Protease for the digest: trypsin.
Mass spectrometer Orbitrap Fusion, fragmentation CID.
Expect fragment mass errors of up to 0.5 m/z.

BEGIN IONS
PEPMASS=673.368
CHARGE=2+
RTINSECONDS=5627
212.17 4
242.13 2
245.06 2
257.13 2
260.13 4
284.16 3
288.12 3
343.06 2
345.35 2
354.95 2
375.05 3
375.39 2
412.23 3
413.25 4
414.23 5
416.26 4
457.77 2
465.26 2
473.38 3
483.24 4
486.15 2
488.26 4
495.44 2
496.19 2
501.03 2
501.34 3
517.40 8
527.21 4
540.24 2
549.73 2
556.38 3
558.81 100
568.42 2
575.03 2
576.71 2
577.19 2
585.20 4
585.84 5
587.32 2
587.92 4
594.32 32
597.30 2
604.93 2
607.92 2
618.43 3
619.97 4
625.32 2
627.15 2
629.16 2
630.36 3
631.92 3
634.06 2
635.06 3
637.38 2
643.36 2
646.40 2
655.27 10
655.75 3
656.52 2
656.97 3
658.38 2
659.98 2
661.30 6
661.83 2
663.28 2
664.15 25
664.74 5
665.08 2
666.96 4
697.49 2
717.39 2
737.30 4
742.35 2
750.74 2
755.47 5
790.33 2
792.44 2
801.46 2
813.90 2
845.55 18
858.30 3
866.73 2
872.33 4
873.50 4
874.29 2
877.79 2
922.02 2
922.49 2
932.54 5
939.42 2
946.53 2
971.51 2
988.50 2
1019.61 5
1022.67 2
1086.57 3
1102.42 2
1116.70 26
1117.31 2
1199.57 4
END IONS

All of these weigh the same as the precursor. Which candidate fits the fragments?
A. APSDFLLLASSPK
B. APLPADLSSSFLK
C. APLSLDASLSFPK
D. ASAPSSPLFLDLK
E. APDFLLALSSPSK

Candidate D. For the b and y ions, the match counts are 4 for A, 5 for B, 6 for C, 18 for D and 6 for E.

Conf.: 0.99
Matched peaks: y2 +LK = 260.13, y4 +LD = 488.26, y7 +PLF = 845.55, y8 +S = 932.54, y9 +S = 1019.61, y10 +P = 1116.70, y10++ = 558.81, y11++ +A = 594.32, b5 = 414.23, b11 = 1086.57, b12 +L = 1199.57, y5-NH3 = 618.43, b3-H2O = 212.17, b6-H2O = 483.24, precursor-H2O++ = 664.15